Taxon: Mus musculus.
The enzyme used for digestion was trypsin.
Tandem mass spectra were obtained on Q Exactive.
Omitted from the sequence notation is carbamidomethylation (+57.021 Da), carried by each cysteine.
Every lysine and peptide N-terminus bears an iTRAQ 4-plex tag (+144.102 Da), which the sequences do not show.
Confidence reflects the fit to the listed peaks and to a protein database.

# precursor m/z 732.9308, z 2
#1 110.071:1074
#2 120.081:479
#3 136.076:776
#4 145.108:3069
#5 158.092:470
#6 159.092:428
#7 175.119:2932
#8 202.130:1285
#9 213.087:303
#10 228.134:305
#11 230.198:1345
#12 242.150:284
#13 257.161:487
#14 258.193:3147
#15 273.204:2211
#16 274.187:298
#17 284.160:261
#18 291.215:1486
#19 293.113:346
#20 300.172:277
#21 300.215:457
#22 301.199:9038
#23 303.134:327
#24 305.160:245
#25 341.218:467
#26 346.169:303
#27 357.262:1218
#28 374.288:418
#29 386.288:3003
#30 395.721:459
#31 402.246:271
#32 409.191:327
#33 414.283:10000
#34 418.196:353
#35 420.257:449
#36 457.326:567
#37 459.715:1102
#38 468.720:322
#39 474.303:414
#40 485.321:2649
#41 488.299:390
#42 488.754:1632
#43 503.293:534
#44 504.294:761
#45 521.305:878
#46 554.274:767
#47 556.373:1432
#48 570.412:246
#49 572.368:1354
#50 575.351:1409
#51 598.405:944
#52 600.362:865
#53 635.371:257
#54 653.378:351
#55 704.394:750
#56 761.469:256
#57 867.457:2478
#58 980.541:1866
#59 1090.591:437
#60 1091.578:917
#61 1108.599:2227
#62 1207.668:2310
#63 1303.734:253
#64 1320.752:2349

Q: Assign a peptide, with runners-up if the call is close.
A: LVQLYETSLVR
Match probability: 0.99

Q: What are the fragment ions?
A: 136.076 immonium Y; 145.108 whole tag; 158.092 y1-NH3; 175.119 y1; 230.198 a1; 257.161 y2-NH3; 258.193 b1; 274.187 y2; 341.218 VQL internal; 357.262 b2; 457.326 a3; 474.303 y4; 485.321 b3; 570.412 a4; 575.351 y5; 598.405 b4; 704.394 y6; 761.469 b5; 867.457 y7; 980.541 y8; 1090.591 y9-H2O; 1091.578 y9-NH3; 1108.599 y9; 1207.668 y10

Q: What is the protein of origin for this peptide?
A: Dynein axonemal heavy chain 8 (Dnah8, Q91XQ0), residues 2352 to 2362.